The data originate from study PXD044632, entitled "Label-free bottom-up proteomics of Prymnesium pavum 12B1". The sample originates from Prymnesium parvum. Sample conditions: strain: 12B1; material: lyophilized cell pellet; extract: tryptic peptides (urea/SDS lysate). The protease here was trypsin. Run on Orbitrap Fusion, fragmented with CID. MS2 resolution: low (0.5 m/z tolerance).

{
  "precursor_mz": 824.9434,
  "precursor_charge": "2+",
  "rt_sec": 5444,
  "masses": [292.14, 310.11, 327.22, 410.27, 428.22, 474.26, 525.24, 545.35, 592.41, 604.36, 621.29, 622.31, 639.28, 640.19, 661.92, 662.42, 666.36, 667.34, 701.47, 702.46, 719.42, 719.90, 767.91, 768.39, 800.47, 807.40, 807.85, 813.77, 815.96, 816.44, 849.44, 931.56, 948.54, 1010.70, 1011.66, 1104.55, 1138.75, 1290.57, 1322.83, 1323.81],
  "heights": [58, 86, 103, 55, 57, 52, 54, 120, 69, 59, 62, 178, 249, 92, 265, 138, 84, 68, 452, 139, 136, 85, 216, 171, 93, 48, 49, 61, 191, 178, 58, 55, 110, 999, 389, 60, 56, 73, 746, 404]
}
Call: NPDPSQPLVGVADIVK 99%
Theoretical neutral mass: 1647.8832 Da
Backbone bonds with an ion: 10 of 15
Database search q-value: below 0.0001
Protein's organism: Prymnesium parvum
Annotation: 1010.70 -> y10, 1322.83 -> y13, 701.47 -> y7, 1323.81 -> y13 M+1, 1011.66 -> y10 M+1, 661.92 -> y13(2+), 639.28 -> b6, 767.91 -> y15(2+), 815.96 -> prec-18(2+), 622.31 -> b6-17, 702.46 -> y7 M+1, 545.35 -> y5, 948.54 -> b9, 327.22 -> b3, 800.47 -> y8, 640.19 -> b6 M+1, 310.11 -> b3-17, 719.90 -> y14(2+), 1290.57 -> b13, 621.29 -> b6-18, 1104.55 -> b11, 604.36 -> y12-18(2+), 849.44 -> b8, 1138.75 -> y11, 931.56 -> b9-17, 474.26 -> y4